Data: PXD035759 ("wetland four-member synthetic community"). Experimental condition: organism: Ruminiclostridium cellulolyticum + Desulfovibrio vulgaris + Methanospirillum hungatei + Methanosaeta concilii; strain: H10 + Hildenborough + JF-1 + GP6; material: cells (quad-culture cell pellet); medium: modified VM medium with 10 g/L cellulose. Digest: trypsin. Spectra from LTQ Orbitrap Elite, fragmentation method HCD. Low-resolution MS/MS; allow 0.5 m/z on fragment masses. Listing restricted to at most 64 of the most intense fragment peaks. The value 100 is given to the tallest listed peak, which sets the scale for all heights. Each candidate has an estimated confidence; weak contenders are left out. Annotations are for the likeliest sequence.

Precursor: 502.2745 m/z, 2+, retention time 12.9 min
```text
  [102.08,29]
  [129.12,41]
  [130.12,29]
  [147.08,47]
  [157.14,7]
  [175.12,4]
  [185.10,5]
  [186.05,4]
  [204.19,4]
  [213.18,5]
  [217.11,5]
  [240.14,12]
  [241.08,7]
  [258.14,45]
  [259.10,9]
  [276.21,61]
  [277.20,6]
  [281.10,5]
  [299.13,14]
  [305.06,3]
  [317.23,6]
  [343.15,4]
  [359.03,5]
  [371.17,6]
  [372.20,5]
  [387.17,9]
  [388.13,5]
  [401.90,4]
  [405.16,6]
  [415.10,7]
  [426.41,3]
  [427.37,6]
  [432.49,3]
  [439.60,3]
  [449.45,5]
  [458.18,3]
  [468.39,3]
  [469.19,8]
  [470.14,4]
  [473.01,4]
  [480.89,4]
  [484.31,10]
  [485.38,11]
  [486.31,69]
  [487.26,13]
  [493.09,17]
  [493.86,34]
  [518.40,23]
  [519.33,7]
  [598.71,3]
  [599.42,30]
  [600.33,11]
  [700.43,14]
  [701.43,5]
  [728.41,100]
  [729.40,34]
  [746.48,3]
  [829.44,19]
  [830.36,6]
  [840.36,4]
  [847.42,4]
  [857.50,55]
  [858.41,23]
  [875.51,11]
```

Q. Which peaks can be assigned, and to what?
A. b6 at 728.41, b4 at 486.31, y2 at 276.21, b7 at 857.50, y1 at 147.08, b2 at 258.14, a1 at 129.12, b6 13C at 729.40, b5 at 599.42, y4 at 518.40, b7 13C at 858.41, y7-H2O or a7 at 829.44, prec-H2O^2 at 493.09, a6 at 700.43, b4 13C at 487.26, b2-H2O at 240.14, b5 13C at 600.33, y3-H2O at 387.17, b4-NH3 at 469.19, y4 13C at 519.33, y3 at 405.16, y5^2 at 317.23, b3 at 371.17, y7 at 847.42, b7-NH3 at 840.36, b4-H2O at 468.39, y6 at 746.48

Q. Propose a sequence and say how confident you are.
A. RTLDIEEK
P(correct): 99%

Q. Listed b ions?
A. b2, b3, b4, b5, b6 and b7.

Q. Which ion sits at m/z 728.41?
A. m/z 728.41 = b6; the first 6 residues (RTLDIE), charge 1+.